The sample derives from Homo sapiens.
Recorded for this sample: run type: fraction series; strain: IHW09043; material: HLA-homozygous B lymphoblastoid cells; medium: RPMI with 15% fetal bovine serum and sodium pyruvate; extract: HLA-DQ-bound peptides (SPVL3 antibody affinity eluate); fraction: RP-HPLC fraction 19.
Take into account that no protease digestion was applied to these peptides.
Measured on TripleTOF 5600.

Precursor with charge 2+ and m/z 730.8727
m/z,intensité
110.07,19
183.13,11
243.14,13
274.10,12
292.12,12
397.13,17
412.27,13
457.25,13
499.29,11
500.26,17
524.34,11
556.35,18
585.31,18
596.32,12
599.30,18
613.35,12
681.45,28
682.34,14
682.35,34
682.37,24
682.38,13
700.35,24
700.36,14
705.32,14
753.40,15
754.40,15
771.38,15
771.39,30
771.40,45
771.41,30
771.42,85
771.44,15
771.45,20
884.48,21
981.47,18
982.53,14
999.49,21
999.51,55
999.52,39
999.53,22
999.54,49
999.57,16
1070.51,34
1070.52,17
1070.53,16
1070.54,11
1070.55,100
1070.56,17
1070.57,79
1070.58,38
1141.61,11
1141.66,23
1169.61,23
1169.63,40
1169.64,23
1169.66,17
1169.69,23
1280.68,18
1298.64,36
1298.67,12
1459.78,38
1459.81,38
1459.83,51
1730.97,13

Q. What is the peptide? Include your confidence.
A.
- RALASGGSALDAVESG (confidence 0.99)

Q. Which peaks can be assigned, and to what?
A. b4 = 412.27, b5 = 499.29, b7 = 613.35, b8 = 700.36, b9 = 771.41, b10 = 884.48, b11 = 999.52, b11(2+) = 500.26, b12 = 1070.56, b13 = 1169.63, b13(2+) = 585.31, b14 = 1298.67, y3-H2O = 274.10, b7-NH3 = 596.32, b8-H2O = 682.37, b9-H2O = 753.40, b9-NH3 = 754.40, b14-H2O = 1280.68

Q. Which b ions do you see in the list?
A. b4, b5, b7, b8, b9, b10, b11, b12, b13 and b14.

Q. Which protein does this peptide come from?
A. N(4)-(beta-N-acetylglucosaminyl)-L-asparaginase (AGA, P20933), residues 45 to 60.